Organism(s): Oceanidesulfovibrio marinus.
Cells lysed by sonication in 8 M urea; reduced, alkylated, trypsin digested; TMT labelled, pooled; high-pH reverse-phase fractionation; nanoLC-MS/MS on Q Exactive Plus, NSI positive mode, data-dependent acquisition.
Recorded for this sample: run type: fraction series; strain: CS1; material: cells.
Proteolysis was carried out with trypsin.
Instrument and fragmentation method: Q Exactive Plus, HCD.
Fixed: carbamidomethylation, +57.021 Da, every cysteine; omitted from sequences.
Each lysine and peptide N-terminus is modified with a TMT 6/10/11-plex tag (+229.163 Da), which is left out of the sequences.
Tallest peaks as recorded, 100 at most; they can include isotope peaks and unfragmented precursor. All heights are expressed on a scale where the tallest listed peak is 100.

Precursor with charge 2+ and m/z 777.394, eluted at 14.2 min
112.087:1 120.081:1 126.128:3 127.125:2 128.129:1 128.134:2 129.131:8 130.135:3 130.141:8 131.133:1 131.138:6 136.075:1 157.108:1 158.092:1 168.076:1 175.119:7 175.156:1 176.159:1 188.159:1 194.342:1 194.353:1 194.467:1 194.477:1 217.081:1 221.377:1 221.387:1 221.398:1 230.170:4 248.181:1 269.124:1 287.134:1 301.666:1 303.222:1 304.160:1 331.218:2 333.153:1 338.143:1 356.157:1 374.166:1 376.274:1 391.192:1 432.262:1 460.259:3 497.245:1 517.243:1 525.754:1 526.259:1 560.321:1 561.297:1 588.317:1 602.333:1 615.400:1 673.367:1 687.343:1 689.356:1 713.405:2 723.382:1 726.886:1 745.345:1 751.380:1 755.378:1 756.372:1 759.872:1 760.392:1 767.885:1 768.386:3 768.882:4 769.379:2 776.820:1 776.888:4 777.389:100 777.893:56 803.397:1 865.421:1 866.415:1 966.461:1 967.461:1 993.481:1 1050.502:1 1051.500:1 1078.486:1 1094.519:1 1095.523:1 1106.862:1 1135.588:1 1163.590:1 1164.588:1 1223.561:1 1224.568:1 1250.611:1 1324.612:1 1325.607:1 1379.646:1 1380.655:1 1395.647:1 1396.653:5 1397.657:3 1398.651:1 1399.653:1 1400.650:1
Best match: TEQYNQGLSER
Match confidence: 99%
Mods: only the fixed ones | Bonds covered: 10 of 10 | Cleavage: one end was not made by the enzyme | Order not fixed by the main ion series: none
Ion assignments: R-NH3 immonium at 112.087, reporter at 126.128, reporter at 127.125, reporter at 128.129, reporter at 128.134, reporter at 129.131, reporter at 130.135, reporter at 130.141, reporter at 131.133, reporter at 131.138, Y immonium at 136.075, y1-H2O at 157.108, y1-NH3 at 158.092, y1 at 175.119, SE internal at 217.081, intact tag at 230.170, y2-NH3 at 287.134, a1 at 303.222, y2 at 304.160, b1 at 331.218, y3-NH3 at 374.166, y3 at 391.192, a2 at 432.262, b2 at 460.259, a3 at 560.321, y5 at 561.297, b3 at 588.317, y6 at 689.356, a4 at 723.382, b4 at 751.380, precursor-H2O²⁺ at 768.386, precursor-NH3²⁺ at 768.882, precursor-NH3²⁺ isotope at 769.379, precursor²⁺ at 777.389, precursor²⁺ isotope at 777.893, y7 at 803.397, b5 at 865.421, y8 at 966.461, y8 isotope at 967.461, b6 at 993.481, b7 at 1050.502, b7 isotope at 1051.500, y9 at 1094.519, y9 isotope at 1095.523, a8 at 1135.588, b8 at 1163.590, b8 isotope at 1164.588, y10 at 1223.561, y10 isotope at 1224.568, b9 at 1250.611